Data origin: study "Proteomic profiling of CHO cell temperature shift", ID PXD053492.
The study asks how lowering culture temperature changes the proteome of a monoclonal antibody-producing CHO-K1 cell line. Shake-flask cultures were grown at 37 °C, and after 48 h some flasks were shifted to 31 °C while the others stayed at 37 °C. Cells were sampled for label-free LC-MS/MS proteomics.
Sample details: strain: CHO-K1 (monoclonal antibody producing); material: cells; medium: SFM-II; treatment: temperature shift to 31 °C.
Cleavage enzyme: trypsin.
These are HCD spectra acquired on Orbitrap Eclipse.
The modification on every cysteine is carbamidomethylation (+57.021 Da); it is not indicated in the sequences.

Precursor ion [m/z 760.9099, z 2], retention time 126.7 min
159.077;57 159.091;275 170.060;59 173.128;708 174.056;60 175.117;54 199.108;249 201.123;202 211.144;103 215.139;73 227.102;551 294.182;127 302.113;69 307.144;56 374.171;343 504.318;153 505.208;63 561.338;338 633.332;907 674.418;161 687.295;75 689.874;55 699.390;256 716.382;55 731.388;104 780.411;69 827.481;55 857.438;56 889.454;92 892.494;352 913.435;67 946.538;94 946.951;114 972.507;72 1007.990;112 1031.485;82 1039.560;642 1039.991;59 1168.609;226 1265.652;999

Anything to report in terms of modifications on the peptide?
None.

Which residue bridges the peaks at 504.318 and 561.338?
The residue matching the gap of 57.020 is glycine (G), residue mass 57.021.

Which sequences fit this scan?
{"AAIPEFMSLGPLFK": "99%"}

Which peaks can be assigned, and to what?
1265.652 is y11, 633.332 is y11^2+, 173.128 is internal SL-28, 1039.560 is y9, 227.102 is internal PE, 892.494 is y8, 374.171 is internal PEF, 561.338 is y5, 199.108 is internal PE-28, 1168.609 is y10, 201.123 is internal SL, 674.418 is y6, 504.318 is y4, 294.182 is y2, 211.144 is internal IP, 505.208 is internal PEFM, 689.874 is y12^2+, 716.382 is y13-18^2+